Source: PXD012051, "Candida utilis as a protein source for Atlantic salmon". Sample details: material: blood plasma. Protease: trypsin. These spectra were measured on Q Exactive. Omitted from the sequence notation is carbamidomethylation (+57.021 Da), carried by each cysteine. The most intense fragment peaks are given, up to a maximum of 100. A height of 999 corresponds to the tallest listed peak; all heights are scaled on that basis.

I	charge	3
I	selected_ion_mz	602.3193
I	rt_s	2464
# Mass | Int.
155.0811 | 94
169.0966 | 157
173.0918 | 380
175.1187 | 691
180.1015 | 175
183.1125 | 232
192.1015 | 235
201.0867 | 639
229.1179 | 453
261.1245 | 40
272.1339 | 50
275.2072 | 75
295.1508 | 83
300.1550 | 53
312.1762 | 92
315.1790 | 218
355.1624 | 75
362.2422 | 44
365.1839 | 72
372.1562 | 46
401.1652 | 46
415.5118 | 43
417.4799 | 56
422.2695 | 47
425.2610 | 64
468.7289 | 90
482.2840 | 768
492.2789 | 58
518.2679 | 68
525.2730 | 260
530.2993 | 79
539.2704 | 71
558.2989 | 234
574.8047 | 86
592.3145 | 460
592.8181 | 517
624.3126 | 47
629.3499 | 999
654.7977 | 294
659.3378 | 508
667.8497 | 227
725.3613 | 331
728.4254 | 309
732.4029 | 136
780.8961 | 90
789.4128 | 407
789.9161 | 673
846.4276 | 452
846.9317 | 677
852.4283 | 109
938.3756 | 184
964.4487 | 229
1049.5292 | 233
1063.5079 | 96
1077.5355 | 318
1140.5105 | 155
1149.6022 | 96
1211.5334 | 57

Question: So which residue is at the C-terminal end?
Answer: Arginine, i.e. R.

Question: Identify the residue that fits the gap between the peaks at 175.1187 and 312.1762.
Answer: Gap of 137.0575 observed, consistent with residue mass 137.0589 for histidine (H).

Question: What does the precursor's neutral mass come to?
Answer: Take the m/z, subtract 1.00728, multiply what remains by 3, and you get 1803.936 Da.

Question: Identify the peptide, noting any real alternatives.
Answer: INKDRTEGYVFGLHR
P(correct): 0.95

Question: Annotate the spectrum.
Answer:
  175.12 y1+
  272.13 internal-DR
  295.15 y2-NH3+
  312.18 y2+
  315.18 y5++
  425.26 y3+
  482.28 y4+
  539.27 b9++
  629.35 y5+
  659.34 y11-NH3++
  667.85 y11++
  725.36 y12++
  728.43 y6+
  780.90 y13-NH3++
  789.41 y13++
  789.92 y13++ 13C
  846.43 y14++
  846.93 y14++ 13C
  1049.53 a9+
  1077.54 b9+